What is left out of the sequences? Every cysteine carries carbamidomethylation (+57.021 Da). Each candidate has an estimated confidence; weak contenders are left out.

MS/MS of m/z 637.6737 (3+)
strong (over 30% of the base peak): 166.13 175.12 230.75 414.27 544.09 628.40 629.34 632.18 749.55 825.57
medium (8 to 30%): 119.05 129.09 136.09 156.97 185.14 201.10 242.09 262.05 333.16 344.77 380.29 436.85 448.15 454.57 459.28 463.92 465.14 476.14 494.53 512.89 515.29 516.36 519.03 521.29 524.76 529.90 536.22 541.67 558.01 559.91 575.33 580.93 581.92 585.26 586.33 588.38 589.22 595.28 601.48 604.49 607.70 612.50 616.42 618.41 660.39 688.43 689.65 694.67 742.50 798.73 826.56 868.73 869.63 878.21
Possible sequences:
- RGAEPQADTLIAIDERR (high)
Molecular formula: C79H135N27O28 | Mass error: +1.2 ppm | Share of listed intensity explained: 32% | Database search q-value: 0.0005 | Protein match: Serine--tRNA ligase (serS, A0ABU5LPI1) | Measured neutral mass: 1909.999 Da
Annotated peaks: a1 129.09; y2++ 166.13; y1 175.12; y3++ 230.75; b4 414.27; b9++ 463.92; y9++ 544.09; y4 575.33; y10++ 601.48; b12++ 612.50; y5 688.43; y13++ 749.55; b8 825.57; b8 M+1 826.56; y16++ 878.21

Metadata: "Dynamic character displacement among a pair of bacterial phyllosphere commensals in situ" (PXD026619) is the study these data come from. Organisms in this study: Rhizobium sp. Leaf68 and Sphingomonas sp. Leaf257. The enzyme used for digestion was trypsin. Tandem mass spectra were obtained on Orbitrap Fusion by means of HCD fragmentation. Fragment tolerance: 0.5 m/z.